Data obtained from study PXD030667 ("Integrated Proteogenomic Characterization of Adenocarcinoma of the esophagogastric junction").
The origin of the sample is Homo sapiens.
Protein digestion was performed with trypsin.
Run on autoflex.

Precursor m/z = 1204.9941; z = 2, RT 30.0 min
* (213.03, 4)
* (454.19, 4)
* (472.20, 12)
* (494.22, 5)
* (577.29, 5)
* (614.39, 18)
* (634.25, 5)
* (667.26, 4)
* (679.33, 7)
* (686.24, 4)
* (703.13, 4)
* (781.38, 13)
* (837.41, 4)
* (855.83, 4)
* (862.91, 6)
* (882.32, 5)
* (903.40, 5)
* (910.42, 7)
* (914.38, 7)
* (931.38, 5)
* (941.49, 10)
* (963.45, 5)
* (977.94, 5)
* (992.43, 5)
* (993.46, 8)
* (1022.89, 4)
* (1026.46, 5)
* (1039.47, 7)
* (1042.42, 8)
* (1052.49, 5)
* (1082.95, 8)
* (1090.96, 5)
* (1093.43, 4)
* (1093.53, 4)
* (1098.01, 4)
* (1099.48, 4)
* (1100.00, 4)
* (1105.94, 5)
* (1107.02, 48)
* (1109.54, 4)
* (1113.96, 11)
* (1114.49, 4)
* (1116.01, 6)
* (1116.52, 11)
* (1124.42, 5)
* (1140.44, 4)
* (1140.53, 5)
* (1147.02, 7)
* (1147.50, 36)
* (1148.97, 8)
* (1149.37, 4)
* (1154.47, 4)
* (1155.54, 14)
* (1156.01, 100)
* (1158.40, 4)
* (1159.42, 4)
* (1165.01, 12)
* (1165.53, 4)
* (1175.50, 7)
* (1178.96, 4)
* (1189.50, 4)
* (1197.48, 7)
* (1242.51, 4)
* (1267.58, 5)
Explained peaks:
y5	614.39
y6 +S[+79.9663]	781.38
y7 +E	910.42
y8 +E	1039.47
y10 +EV	1267.58
b4	472.20
b7 +S[+79.9663]DK	882.32
y8-H3PO4	941.49
b4-H2O	454.19
b18-H3PO4 2+	1082.95
parent-H3PO4 2+	1156.01
Call: IDENS[+79.9663]DKEMEVEES[+79.9663]PEKIK
ID confidence: 0.99
Alternatives: none in contention
Modified residues: phosphorylation on S5 and phosphorylation on S14
Formula: C93H155N23O45P2S
Monoisotopic mass: 2407.9743 Da
Precursor neutral mass: 2407.974 Da
Order taken from the database: I1-N4, S5-K7, E8-M9, E10-V11, P15-K19